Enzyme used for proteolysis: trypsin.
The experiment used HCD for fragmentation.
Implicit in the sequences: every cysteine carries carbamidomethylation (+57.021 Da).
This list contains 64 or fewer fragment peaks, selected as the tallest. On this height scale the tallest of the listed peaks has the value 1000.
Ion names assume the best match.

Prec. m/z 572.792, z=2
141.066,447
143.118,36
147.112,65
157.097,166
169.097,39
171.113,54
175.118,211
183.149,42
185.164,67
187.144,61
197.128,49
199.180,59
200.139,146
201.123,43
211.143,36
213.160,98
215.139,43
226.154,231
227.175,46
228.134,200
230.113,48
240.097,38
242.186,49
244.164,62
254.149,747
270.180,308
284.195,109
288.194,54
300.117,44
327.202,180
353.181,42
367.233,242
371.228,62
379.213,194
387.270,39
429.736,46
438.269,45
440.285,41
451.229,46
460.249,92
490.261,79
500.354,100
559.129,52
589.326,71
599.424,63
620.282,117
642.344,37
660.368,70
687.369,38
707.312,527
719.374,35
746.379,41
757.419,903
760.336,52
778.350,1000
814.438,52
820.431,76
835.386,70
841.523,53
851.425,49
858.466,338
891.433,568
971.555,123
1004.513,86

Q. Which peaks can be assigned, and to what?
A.
175.118  y1
460.249  y4
620.282  y5
707.312  y6
778.350  y7
891.433  y8
1004.513  y9
141.066  b1
254.149  b2
367.233  b3
438.269  b4
760.336  y7-18
226.154  a2
143.118  int(GL-28)
171.113  int(GL)
199.180  int(LL-28)
227.175  int(LL)

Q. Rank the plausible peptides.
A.
1. [+43.0058]-PLLASCGLDR: 99%

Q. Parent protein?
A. WD repeat-containing protein 74 (WDR74, Q6RFH5), residues 282 to 291.

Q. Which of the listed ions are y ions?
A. y1, y4, y5, y6, y7, y8 and y9.